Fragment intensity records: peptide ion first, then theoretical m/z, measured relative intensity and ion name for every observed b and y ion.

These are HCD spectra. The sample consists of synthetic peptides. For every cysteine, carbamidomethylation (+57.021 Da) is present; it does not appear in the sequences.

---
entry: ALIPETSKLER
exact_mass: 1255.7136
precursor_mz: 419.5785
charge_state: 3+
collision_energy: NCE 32
m_z: [175.119,185.128,304.162,367.214,417.246,431.735,480.261,536.803,545.341,632.373,733.420,862.463,959.516]
I: [0.10,0.25,0.03,0.07,0.09,0.08,1.00,0.06,0.06,0.14,0.48,0.30,0.10]
assignment: ["y1","b2","y2","y6++","y3","y7++","y8++","y9++","y4","y5","y6","y7","y8"]

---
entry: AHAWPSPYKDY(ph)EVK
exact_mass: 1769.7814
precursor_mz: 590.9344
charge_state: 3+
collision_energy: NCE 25
m_z: [147.113,209.103,246.181,280.140,431.191,466.220,561.249,604.765,618.253,650.305,653.292,733.280,746.331,763.311,781.850,861.375,910.421,1121.491]
I: [0.19,0.49,0.17,0.18,0.05,0.10,0.15,0.04,0.04,0.07,0.46,0.05,0.36,0.22,1.00,0.05,0.05,0.07]
assignment: ["y1","b2","y2","b3","y6++","b4","y8++","y9++","y4","b6","y10++","y5","y11++","b12++","y12++","y6","b8","y8"]

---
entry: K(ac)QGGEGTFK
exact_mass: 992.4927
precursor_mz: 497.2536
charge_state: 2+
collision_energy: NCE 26
m_z: [147.113,294.181,299.171,356.193,395.229,452.250,542.257,638.314,695.336,700.326,823.394]
I: [0.07,0.06,0.33,0.02,0.01,0.06,0.02,0.06,1.00,0.01,0.16]
assignment: ["y1","y2","b2","b3","y3","y4","b5","y6","y7","b7","y8"]

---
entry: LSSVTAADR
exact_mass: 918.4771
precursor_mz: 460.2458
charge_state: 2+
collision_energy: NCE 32
m_z: [175.119,201.123,288.155,290.146,361.183,432.220,533.268,632.336,719.368,806.400]
I: [0.22,0.17,0.05,0.02,0.07,0.17,1.00,0.14,0.49,0.35]
assignment: ["y1","b2","b3","y2","y3","y4","y5","y6","y7","y8"]

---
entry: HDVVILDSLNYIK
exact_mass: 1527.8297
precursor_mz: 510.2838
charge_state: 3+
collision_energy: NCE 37
m_z: [147.113,226.119,253.093,260.197,352.162,451.230,537.303,564.314,650.387,677.398,737.419,792.425,852.446,879.457,965.530]
I: [0.21,0.01,0.41,0.11,0.56,1.00,0.20,0.49,0.08,0.05,0.17,0.04,0.24,0.01,0.04]
assignment: ["y1","b4++","b2","y2","b3","b4","y4","b5","y5","b6","y6","b7","y7","b8","y8"]

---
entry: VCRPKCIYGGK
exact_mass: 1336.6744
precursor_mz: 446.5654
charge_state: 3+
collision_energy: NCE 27
m_z: [147.113,204.134,260.106,261.156,321.181,349.171,401.197,416.207,424.219,457.739,461.744,537.303,539.270,539.795,596.292,619.810,641.355,697.334,922.482]
I: [0.04,0.03,0.02,0.09,0.03,0.04,0.10,0.06,0.17,0.04,0.04,0.09,0.02,0.19,0.03,1.00,0.07,0.07,0.02]
assignment: ["y1","y2","b2","y3","b5++","y6++","b6++","b3","y4","b7++","y8++","y5","b8++","y9++","b10++","y10++","b5","y6","y8"]

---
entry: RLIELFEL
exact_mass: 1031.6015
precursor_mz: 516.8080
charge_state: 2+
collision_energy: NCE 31
m_z: [132.102,256.663,261.145,313.205,383.277,408.213,512.319,625.403,772.472,901.514]
I: [0.49,0.02,0.09,0.02,0.06,0.03,0.30,1.00,0.95,0.73]
assignment: ["y1","b4++","y2","b5++","b3","y3","b4","b5","b6","b7"]

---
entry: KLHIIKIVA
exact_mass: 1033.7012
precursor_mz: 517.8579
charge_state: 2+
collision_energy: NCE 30
m_z: [189.123,242.186,302.207,303.210,367.258,379.245,397.268,423.800,430.302,453.810,473.334,492.329,543.386,605.413,656.471,733.508,793.529,846.592,906.614]
I: [0.53,0.19,0.04,0.02,0.16,0.19,0.76,0.48,0.11,0.15,1.00,0.26,0.13,0.42,0.13,0.26,0.22,0.36,0.05]
assignment: ["y2","b2","y3","b5++","b6++","b3","y7++","b7++","y4","y8++","b8++","b4","y5","b5","y6","b6","y7","b7","y8"]

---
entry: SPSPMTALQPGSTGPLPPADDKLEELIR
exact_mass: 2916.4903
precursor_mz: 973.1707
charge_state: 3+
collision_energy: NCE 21
m_z: [698.378,913.445,1003.034]
I: [0.60,0.40,1.00]
assignment: ["y12++","b9","y19++"]

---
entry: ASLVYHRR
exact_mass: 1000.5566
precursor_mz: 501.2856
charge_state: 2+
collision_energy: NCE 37
m_z: [159.076,175.119,272.160,316.175,331.220,365.709,371.229,422.251,465.767,468.279,631.342,671.351,730.411,827.452]
I: [0.16,1.00,0.28,0.17,0.05,0.15,0.12,0.17,0.27,0.09,0.28,0.05,0.11,0.12]
assignment: ["b2","y1","b3","y4++","y2","y5++","b4","y6++","y7++","y3","y4","b6","y5","b7"]

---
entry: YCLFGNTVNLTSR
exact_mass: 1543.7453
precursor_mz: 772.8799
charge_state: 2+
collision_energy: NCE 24
m_z: [175.119,262.151,324.101,363.199,437.185,476.283,554.791,584.254,590.326,611.333,641.275,689.394,691.348,755.318,790.442,856.366,904.485,955.434,961.506,1069.477,1108.575,1182.561,1221.659,1381.689]
I: [0.03,0.10,1.00,0.20,0.60,0.09,0.02,0.12,0.26,0.11,0.03,0.18,0.11,0.02,0.21,0.02,0.18,0.02,0.90,0.01,0.82,0.03,0.63,0.01]
assignment: ["y1","y2","b2","y3","b3","y4","y10++","b4","y5","y11++","b5","y6","y12++","b6","y7","b7","y8","b8","y9","b9","y10","b10","y11","y12"]

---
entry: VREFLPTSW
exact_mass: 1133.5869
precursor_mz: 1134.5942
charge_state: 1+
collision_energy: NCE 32
m_z: [205.097,256.177,292.129,385.219,393.177,490.230,532.288,603.314,645.372,843.472,930.504,1035.526]
I: [0.09,0.15,0.30,0.18,0.05,1.00,0.27,0.13,0.40,0.07,0.23,0.06]
assignment: ["y1","b2","y2","b3","y3","y4","b4","y5","b5","b7","b8","y8"]

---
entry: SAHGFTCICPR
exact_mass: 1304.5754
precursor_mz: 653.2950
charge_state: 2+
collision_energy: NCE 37
m_z: [159.076,175.119,272.172,296.135,353.157,432.202,545.286,574.260,705.317,806.365,953.433,1010.455,1147.514]
I: [0.01,0.10,0.13,0.20,0.11,0.07,0.06,0.17,0.14,0.26,0.31,1.00,0.06]
assignment: ["b2","y1","y2","b3","b4","y3","y4","y9++","y5","y6","y7","y8","y9"]

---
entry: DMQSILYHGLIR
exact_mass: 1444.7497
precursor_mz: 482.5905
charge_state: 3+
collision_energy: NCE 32
m_z: [175.119,201.147,247.075,288.203,298.187,375.133,379.719,401.287,436.261,458.309,462.165,492.803,536.319,595.367,600.348,758.431,871.515,984.599,1071.631]
I: [0.25,0.01,0.24,0.08,0.54,0.08,0.40,0.07,0.63,0.84,0.03,0.20,0.55,1.00,0.18,0.92,0.63,0.15,0.06]
assignment: ["y1","y3++","b2","y2","y5++","b3","y6++","y3","y7++","y4","b4","y8++","y9++","y5","y10++","y6","y7","y8","y9"]